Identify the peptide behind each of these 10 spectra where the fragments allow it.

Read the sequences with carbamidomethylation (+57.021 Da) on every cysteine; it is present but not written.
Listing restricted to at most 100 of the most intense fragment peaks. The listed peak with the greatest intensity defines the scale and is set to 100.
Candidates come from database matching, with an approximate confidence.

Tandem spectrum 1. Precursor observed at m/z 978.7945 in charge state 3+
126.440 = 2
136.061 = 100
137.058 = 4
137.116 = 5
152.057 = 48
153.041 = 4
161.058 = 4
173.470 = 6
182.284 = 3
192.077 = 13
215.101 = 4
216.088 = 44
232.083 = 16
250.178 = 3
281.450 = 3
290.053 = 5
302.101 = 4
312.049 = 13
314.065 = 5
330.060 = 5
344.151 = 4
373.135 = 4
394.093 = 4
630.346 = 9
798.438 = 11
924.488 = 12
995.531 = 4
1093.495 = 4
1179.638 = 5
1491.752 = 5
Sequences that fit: unassigned

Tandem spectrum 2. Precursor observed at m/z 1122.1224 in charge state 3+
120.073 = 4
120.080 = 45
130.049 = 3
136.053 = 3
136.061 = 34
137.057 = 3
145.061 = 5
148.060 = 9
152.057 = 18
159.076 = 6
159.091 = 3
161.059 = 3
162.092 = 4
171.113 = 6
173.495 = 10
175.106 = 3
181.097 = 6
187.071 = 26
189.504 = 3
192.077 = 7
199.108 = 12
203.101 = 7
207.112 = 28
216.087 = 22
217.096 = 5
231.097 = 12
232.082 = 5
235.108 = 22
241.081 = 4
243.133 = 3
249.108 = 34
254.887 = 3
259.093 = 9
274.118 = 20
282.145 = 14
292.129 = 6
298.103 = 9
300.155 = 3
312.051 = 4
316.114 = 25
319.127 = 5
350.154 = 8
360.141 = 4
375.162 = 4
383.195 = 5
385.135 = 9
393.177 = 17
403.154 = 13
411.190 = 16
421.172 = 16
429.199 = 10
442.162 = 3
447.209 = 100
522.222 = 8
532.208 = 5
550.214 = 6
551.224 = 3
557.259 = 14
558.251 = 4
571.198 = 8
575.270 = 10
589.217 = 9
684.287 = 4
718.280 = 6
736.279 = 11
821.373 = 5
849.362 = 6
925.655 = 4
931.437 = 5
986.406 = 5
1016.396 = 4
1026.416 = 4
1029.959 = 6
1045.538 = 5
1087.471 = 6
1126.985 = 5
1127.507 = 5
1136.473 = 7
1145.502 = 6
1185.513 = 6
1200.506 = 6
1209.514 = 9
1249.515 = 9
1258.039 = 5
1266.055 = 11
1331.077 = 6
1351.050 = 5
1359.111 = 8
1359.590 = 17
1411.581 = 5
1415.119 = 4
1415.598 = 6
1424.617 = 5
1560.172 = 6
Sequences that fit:
- FSGEEGEIEDDES(ph)GTENREEKDNIQPTTE (leaning)
- FSGEEGEIEDDESGT(ph)ENREEKDNIQPTTE (doubtful)
These differ only in where the modification sits.
Source protein: Thyroid hormone receptor-associated protein 3 (THRAP3, Q9Y2W1)
Peak assignments for the leading candidate: {"immonium F": 120.08, "y1-H2O": 130.05, "internal-SG": 145.06, "y1": 148.06, "internal-GT": 159.08, "internal-PT-CO": 171.11, "internal-TT-CO": 175.11, "internal-PT-H2O": 181.10, "internal-GE": 187.07, "internal-PT": 199.11, "internal-TT": 203.10, "a2": 207.11, "b2-H2O": 217.10, "y2-H2O": 231.10, "b2": 235.11, "internal-EE-H2O": 241.08, "internal-EI": 243.13, "y2": 249.11, "internal-EE": 259.09, "b3-H2O": 274.12, "internal-GEI-H2O": 282.15, "b3": 292.13, "internal-GEE-H2O": 298.10, "internal-GEI": 300.16, "internal-GEE": 316.11, "y3": 350.15, "a4": 393.18, "b4": 421.17, "y4-H2O": 429.20, "y4": 447.21, "a5": 522.22, "b5-H2O": 532.21, "b5": 550.21, "b5 M+1": 551.22, "y5-H2O": 557.26, "y5": 575.27, "b7": 736.28, "a8": 821.37, "b8": 849.36, "y18-H3PO4++": 1029.96, "y19-H3PO4++": 1087.47, "y19++": 1136.47, "y21-H3PO4++": 1209.51, "y22-H3PO4++": 1266.06, "b28-H3PO4++": 1560.17}

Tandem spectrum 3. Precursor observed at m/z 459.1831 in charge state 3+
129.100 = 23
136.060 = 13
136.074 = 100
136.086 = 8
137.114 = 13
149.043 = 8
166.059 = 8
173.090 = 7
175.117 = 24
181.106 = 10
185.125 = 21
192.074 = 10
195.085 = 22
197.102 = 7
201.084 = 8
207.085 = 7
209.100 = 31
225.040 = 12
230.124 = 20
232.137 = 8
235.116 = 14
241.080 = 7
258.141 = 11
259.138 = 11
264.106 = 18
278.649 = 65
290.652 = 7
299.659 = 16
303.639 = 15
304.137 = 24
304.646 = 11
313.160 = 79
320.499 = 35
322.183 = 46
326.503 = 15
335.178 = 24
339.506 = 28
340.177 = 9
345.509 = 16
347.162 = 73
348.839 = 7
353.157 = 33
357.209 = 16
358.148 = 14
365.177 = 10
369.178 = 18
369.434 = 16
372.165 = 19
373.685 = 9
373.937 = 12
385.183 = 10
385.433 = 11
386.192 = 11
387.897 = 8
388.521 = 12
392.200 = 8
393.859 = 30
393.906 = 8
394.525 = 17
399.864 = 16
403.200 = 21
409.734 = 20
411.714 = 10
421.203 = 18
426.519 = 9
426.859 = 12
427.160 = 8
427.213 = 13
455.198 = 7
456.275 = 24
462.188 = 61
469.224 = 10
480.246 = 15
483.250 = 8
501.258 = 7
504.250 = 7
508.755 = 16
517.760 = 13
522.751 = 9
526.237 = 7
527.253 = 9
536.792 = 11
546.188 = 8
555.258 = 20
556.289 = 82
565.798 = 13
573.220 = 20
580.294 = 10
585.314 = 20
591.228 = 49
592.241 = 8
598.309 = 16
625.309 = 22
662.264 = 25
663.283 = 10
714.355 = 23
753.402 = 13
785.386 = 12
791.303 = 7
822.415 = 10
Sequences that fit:
- YGHS(ph)KS(ph)PHFR (confident)
Modifications: phosphorylation on S4 and phosphorylation on S6
Formula: C55H80N18O20P2
Intensity explained: 27%
Source protein: Probable RNA-binding protein 23 (RBM23, Q86U06)
Peak assignments: {"immonium Y": 136.07, "y1": 175.12, "y3++": 230.12, "y4++": 278.65, "y5-H3PO4++": 313.16, "y2": 322.18, "b3": 358.15, "precursor-H3PO4+++": 426.52, "precursor-H3PO4+++ M+1": 426.86, "b5-H3PO4": 555.26, "y4": 556.29, "y5-H3PO4": 625.31, "y6-H3PO4": 753.40}

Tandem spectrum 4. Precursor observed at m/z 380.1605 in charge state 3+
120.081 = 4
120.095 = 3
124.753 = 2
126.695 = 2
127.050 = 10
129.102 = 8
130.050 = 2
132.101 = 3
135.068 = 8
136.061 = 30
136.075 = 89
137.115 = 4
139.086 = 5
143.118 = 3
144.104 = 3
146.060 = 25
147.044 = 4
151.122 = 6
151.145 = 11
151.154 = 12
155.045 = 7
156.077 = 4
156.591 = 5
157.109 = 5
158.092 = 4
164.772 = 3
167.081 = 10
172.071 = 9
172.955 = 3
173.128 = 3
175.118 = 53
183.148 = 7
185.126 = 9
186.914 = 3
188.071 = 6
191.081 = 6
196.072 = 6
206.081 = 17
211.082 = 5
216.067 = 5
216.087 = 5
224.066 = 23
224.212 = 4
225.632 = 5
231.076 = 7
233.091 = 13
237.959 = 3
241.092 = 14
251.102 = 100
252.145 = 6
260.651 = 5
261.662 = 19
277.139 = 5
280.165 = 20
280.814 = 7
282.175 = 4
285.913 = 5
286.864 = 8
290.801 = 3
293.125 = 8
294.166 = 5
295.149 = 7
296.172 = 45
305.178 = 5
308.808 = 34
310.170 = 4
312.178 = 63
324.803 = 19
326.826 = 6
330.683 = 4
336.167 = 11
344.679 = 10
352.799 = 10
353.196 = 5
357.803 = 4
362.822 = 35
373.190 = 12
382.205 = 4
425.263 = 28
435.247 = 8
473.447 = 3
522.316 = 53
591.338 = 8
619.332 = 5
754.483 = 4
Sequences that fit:
- DYGNS(ph)PLHR (confident)
Modifications: phosphorylation on S5
Formula: C45H68N15O18P
Intensity explained: 47%
Source protein: Polypyrimidine tract-binding protein 1 (PTBP1, P26599)
Peak assignments: {"immonium Y": 136.08, "y2++": 156.59, "y1-H2O": 157.11, "y1-NH3": 158.09, "internal-GN": 172.07, "y1": 175.12, "a2": 251.10, "y4++": 261.66, "y2-H2O": 294.17, "y2-NH3": 295.15, "y5-H3PO4++": 296.17, "y2": 312.18, "y6-H3PO4++": 353.20, "y3": 425.26, "y4": 522.32, "y5-H3PO4": 591.34}

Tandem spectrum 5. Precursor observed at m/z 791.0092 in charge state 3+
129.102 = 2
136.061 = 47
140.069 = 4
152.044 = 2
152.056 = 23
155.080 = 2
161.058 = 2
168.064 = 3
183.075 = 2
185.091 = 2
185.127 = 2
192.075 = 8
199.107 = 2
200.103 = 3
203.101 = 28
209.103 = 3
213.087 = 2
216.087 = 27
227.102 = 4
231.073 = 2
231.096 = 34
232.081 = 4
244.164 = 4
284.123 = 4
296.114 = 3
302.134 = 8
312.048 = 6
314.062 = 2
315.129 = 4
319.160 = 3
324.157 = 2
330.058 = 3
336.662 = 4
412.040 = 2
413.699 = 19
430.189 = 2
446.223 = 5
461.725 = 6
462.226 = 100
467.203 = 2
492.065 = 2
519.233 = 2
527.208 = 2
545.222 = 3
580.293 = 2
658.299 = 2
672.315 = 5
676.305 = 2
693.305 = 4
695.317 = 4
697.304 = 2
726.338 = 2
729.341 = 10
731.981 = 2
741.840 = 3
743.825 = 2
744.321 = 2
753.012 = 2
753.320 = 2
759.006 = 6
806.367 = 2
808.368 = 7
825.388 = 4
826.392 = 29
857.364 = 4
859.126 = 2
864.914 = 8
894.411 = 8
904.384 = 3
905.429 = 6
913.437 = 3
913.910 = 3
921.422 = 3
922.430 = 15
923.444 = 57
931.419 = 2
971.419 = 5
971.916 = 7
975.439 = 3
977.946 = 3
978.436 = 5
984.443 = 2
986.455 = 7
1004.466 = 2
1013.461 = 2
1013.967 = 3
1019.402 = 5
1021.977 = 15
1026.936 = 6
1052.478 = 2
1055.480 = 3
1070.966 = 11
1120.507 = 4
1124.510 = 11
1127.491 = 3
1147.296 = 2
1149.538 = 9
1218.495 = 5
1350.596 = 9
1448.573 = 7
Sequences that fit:
- TEAQDLCR(+10)AS(ph)PEPPGPESSSR(+10) (confident)
Modifications: a heavy SILAC label on R8, phosphorylation on S10 and a heavy SILAC label on R21
Formula: C79[13C]12H148N21[15N]8O40PS
Intensity explained: 63%
Source protein: 182 kDa tankyrase-1-binding protein (TNKS1BP1, Q9C0C2)
Peak assignments: {"internal-PG": 155.08, "y1": 185.13, "internal-PE-CO": 199.11, "internal-AQ": 200.10, "a2": 203.10, "b2-H2O": 213.09, "internal-PE": 227.10, "b2": 231.10, "b3-H2O": 284.12, "b3": 302.13, "internal-AQD": 315.13, "internal-PEP": 324.16, "y6++": 336.66, "y8++": 413.70, "b4": 430.19, "y4": 446.22, "y9++": 462.23, "b9-H2O++": 519.23, "b5-H2O": 527.21, "b5": 545.22, "b6": 658.30, "y6": 672.32, "y7": 729.34, "y8": 826.39, "y15++": 857.36, "y16-H3PO4++": 864.91, "y9-H2O": 905.43, "y16++": 913.91, "y17-H3PO4++": 922.43, "y9": 923.44, "y17++": 971.42, "y17++ M+1": 971.92, "b8": 984.44, "y18-H3PO4++": 986.46, "y19-H3PO4++": 1021.98, "y18-NH3++": 1026.94, "y10": 1052.48, "b9": 1055.48, "y19++": 1070.97, "b10-H3PO4": 1124.51, "y11": 1149.54, "b12-H3PO4": 1350.60, "b12": 1448.57}

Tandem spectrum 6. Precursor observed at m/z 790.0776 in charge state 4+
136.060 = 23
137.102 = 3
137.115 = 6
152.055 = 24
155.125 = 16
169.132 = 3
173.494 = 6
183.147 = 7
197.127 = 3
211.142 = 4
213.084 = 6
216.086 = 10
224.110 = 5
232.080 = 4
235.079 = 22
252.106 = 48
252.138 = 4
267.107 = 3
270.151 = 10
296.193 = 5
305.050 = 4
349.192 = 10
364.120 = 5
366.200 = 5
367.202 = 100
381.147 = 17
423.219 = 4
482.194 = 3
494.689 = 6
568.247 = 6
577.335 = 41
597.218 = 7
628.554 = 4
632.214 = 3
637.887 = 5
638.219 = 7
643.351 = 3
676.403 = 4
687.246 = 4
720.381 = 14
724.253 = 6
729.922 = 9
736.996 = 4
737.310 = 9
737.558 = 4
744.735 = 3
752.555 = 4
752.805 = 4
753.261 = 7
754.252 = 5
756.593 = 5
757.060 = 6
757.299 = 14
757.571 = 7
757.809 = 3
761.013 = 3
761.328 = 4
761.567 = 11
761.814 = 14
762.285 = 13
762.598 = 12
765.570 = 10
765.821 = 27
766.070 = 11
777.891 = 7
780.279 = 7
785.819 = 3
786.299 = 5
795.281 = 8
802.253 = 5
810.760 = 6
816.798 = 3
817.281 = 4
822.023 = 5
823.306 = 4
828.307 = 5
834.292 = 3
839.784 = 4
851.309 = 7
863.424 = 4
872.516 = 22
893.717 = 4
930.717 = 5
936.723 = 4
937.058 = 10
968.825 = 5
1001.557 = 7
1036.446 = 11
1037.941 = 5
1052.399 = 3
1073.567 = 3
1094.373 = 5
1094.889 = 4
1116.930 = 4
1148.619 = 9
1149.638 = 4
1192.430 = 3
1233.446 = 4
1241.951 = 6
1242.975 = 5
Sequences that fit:
- NHETDGGS(ph)AHGDDDDDGPHFEPVVPLPDK(+8) (confident)
Modifications: phosphorylation on S8 and a heavy SILAC label on K29
Formula: C123[13C]6H186N35[15N]2O54P
Intensity explained: 66%
Source protein: E3 SUMO-protein ligase RanBP2 (RANBP2, P49792)
Peak assignments: {"y1-H2O": 137.12, "y1": 155.13, "internal-PV-CO": 169.13, "internal-PL-CO": 183.15, "internal-PV": 197.13, "internal-PL": 211.14, "internal-PD": 213.08, "a2": 224.11, "b2-NH3": 235.08, "b2": 252.11, "y2-H2O": 252.14, "internal-HE": 267.11, "y2": 270.15, "internal-PVV": 296.19, "y3-H2O": 349.19, "b3-NH3": 364.12, "y3": 367.20, "b3": 381.15, "internal-PLPD": 423.22, "b4": 482.19, "b10-H3PO4++": 494.69, "y5": 577.34, "b5": 597.22, "b13-H3PO4++": 638.22, "y11++": 643.35, "y6": 676.40, "y13++": 720.38, "y20+++": 737.00, "b14++": 744.74, "b15-H3PO4++": 753.26, "y28++++": 761.57, "y28++++ M+1": 761.81, "b21+++": 762.60, "precursor-H3PO4++++": 765.57, "precursor-H3PO4++++ M+1": 765.82, "precursor-H3PO4++++ M+2": 766.07, "y14++": 777.89, "b8-H3PO4": 780.28, "precursor-NH3++++": 785.82, "b15++": 802.25, "b16-H3PO4++": 810.76, "b9-H3PO4": 851.31, "y8": 872.52, "y9": 1001.56, "y19++": 1036.45, "b21-H3PO4++": 1094.37, "b21-H3PO4++ M+1": 1094.89, "y10": 1148.62, "y10 M+1": 1149.64, "b23-H3PO4++": 1192.43, "b24-H3PO4++": 1241.95}

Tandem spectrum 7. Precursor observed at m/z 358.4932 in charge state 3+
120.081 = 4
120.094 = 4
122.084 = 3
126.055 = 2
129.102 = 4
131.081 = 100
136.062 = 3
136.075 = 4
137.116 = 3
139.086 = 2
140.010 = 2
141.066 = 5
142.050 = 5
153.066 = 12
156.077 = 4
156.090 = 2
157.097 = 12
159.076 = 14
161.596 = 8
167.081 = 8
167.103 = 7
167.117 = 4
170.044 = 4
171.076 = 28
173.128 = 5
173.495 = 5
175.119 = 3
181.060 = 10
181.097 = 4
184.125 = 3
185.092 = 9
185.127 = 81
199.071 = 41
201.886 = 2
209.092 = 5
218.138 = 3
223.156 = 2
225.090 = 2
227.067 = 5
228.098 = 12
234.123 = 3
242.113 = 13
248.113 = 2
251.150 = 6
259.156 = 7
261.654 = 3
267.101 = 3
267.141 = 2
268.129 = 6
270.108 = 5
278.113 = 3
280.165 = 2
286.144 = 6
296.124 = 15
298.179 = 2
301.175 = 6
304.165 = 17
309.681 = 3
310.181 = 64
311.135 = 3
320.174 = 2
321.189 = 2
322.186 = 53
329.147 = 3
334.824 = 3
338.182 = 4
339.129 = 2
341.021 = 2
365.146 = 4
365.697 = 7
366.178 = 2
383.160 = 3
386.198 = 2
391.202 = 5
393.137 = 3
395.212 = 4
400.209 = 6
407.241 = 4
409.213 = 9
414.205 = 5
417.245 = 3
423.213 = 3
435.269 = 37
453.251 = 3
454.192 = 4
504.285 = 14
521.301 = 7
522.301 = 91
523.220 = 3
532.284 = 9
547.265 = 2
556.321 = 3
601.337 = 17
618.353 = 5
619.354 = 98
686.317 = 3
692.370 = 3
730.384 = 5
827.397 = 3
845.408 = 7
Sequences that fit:
- SAS(ph)EPSLHR(+10) (fairly confident)
Modifications: phosphorylation on S3 and a heavy SILAC label on R9
Formula: C34[13C]6H67N10[15N]4O18P
Intensity explained: 63%
Peak assignments: {"a2": 131.08, "b2-H2O": 141.07, "internal-PS-CO": 157.10, "b2": 159.08, "y2++": 161.60, "internal-PS-H2O": 167.08, "y1-H2O": 167.12, "internal-PS": 185.09, "y1": 185.13, "y3++": 218.14, "internal-LH-CO": 223.16, "b3-H3PO4": 228.10, "internal-LH": 251.15, "y4++": 261.65, "internal-PSL-H2O": 280.17, "internal-PSL": 298.18, "y5-H2O++": 301.18, "y5++": 310.18, "internal-SLH-H2O": 320.17, "y2": 322.19, "internal-SLH": 338.18, "y6-H2O++": 365.70, "y7-H3PO4++": 409.21, "y3": 435.27, "b5-H3PO4": 454.19, "y4-H2O": 504.29, "y4": 522.30, "y5": 619.35, "y6-H2O": 730.38}

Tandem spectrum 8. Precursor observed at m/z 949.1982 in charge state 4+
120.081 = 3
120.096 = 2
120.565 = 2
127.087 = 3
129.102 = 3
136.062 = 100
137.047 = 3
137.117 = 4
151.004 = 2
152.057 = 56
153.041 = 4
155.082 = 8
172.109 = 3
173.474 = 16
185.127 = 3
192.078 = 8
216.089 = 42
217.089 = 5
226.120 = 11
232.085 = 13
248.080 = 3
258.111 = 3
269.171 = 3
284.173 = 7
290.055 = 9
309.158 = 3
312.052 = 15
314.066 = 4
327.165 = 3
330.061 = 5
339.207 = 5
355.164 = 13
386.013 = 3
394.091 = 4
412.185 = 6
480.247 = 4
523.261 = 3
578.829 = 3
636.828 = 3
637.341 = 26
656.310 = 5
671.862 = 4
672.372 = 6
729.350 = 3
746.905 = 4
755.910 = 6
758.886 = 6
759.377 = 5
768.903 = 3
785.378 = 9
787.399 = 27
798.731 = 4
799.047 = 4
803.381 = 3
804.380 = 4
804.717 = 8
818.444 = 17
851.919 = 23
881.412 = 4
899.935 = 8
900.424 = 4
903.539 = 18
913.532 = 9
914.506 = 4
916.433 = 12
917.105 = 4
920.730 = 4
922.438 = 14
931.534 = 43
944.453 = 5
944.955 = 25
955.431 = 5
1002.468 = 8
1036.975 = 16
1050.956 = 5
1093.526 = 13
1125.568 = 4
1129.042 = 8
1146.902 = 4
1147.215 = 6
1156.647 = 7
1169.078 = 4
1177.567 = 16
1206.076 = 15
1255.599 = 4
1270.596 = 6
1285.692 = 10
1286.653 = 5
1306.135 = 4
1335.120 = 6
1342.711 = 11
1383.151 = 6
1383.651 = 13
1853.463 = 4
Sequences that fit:
- ESPR(+10)PLQLPGAEGPAIS(ph)DGEEGGGEPGAGGGAAGAAGAGR(+10)R(+10) (confident)
Modifications: a heavy SILAC label on R4, phosphorylation on S17, a heavy SILAC label on R40 and a heavy SILAC label on R41
Formula: C133[13C]18H244N39[15N]12O60P
Intensity explained: 49%
Source protein: La-related protein 1 (LARP1, Q6PKG0)
Peak assignments: {"internal-PG-CO": 127.09, "internal-PG": 155.08, "y1": 185.13, "b2": 217.09, "internal-PGA": 226.12, "internal-GAE": 258.11, "internal-PLQ": 339.21, "internal-PGAE": 355.16, "internal-PGAEG": 412.19, "b4": 480.25, "b11++": 578.83, "y16++": 637.34, "b13++": 671.86, "b6-H2O": 672.37, "b15-H2O++": 746.91, "b15++": 755.91, "y19++": 758.89, "y19++ M+1": 759.38, "y20++": 787.40, "b7": 818.44, "y21++": 851.92, "a8": 903.54, "b8-H2O": 913.53, "b8-NH3": 914.51, "y22++": 916.43, "b8": 931.53, "b18-H2O++": 944.45, "y23++": 944.96, "y24++": 1002.47, "y25-H3PO4++": 1036.98, "y26-H3PO4++": 1093.53, "y27-H3PO4++": 1129.04, "b11": 1156.65, "y28-H3PO4++": 1177.57, "y29-H3PO4++": 1206.08, "y30-H3PO4++": 1270.60, "b12": 1285.69, "y31-H3PO4++": 1306.14, "b13": 1342.71, "y33-H3PO4++": 1383.15, "y33-H3PO4++ M+1": 1383.65}

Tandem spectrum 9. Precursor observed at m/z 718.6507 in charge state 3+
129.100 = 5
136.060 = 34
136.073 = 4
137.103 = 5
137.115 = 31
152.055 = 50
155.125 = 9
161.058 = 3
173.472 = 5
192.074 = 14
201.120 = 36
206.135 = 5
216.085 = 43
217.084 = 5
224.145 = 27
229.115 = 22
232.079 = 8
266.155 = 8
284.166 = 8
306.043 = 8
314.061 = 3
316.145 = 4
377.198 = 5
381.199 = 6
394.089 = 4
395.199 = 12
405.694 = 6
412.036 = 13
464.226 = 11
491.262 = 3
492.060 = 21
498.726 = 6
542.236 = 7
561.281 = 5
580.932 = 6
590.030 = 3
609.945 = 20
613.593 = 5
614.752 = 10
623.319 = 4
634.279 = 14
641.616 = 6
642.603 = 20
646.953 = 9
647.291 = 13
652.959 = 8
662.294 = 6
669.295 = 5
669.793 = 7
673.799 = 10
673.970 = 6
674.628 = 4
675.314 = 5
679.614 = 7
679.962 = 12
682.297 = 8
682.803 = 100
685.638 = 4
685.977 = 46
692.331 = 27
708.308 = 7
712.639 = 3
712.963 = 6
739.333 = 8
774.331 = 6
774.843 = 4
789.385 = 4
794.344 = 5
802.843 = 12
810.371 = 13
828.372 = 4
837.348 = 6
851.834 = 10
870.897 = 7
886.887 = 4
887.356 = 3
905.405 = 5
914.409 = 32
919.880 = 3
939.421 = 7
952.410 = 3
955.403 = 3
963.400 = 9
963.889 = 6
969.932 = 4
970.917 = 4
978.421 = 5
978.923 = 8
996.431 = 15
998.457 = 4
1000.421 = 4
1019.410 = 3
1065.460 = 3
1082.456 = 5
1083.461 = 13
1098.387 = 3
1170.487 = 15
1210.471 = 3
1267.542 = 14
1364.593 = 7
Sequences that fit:
- VESK(+8)GNS(ph)PPSSGEACR(+10)EEK(+8) (confident)
Modifications: a heavy SILAC label on K4, phosphorylation on S7, a heavy SILAC label on R16 and a heavy SILAC label on K19
Formula: C63[13C]18H135N18[15N]8O37PS
Intensity explained: 59%
Source protein: N-alpha-acetyltransferase 10 (NAA10, P41227)
Peak assignments: {"y1-H2O": 137.12, "y1": 155.13, "a2": 201.12, "internal-SK(+8)-H2O": 206.14, "internal-SK(+8)": 224.15, "b2": 229.12, "y2-H2O": 266.16, "y2": 284.17, "b3": 316.15, "y3-H2O": 395.20, "y6++": 405.69, "b5-H2O": 491.26, "y8++": 498.73, "y9++": 542.24, "y16+++": 613.59, "b6": 623.32, "y11++": 634.28, "y17+++": 642.60, "y12-H2O++": 673.80, "y12++": 682.80, "precursor-H3PO4+++": 685.98, "b7-H3PO4": 692.33, "b14++": 708.31, "precursor-H2O+++": 712.64, "precursor-NH3+++": 712.96, "y5": 739.33, "y14-H3PO4++": 774.33, "y14-H3PO4++ M+1": 774.84, "b8-H3PO4": 789.39, "y15-H3PO4++": 802.84, "y6": 810.37, "y15++": 851.83, "y16-H3PO4++": 870.90, "b17-H3PO4++": 886.89, "b8": 887.36, "y17-H3PO4++": 914.41, "y16++": 919.88, "y7": 939.42, "y17++": 963.40, "y17++ M+1": 963.89, "y8-H2O": 978.42, "y18-H3PO4++": 978.92, "y8": 996.43, "b18++": 1000.42, "y18-NH3++": 1019.41, "y9-H2O": 1065.46, "y9": 1083.46, "y10": 1170.49, "y11": 1267.54, "y12": 1364.59}

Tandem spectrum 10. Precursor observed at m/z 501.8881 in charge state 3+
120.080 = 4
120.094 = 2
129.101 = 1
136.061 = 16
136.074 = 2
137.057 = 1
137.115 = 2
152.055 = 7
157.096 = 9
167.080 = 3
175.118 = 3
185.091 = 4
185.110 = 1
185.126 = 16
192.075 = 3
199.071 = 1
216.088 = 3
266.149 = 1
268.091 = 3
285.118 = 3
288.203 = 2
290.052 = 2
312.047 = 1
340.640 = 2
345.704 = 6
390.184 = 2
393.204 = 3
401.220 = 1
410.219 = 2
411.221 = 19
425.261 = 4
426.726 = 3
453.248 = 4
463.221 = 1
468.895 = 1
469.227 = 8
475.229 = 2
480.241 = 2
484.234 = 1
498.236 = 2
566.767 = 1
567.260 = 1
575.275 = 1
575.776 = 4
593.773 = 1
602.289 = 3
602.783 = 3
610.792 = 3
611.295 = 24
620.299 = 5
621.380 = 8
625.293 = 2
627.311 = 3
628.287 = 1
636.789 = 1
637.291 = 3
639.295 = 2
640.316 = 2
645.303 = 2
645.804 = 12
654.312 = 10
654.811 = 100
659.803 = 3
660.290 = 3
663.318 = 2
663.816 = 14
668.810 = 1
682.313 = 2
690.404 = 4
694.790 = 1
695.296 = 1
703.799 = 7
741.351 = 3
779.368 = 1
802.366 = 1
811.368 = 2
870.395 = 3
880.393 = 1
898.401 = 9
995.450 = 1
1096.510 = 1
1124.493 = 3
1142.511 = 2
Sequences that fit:
- PSANR(+10)ENFS(ph)PER(+10) (confident)
Modifications: a heavy SILAC label on R5, phosphorylation on S9 and a heavy SILAC label on R12
Formula: C46[13C]12H91N12[15N]8O24P
Intensity explained: 48%
Source protein: E3 ubiquitin-protein ligase RBBP6 (RBBP6, Q7Z6E9)
Peak assignments: {"immonium F": 120.08, "a2": 157.10, "b2-H2O": 167.08, "b2": 185.09, "y1": 185.13, "b7++": 390.18, "y3-H2O": 393.20, "y3": 411.22, "precursor-H3PO4+++": 469.23, "y4-H3PO4": 480.24, "b9-H3PO4++": 498.24, "y9-H3PO4++": 575.78, "y5-H3PO4": 627.31, "y11-H3PO4++": 654.81, "y11-H2O++": 694.79, "y11-NH3++": 695.30, "y11++": 703.80, "y6-H3PO4": 741.35, "b7": 779.37, "y7-H3PO4": 870.40, "b9-H3PO4": 995.45}

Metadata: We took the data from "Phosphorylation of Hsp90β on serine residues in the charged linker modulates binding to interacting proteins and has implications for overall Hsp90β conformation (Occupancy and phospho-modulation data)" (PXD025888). Source species: Homo sapiens. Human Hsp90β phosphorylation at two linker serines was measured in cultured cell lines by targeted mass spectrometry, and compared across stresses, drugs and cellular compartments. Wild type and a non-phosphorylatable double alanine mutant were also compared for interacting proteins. The instrument in this experiment was Orbitrap Fusion.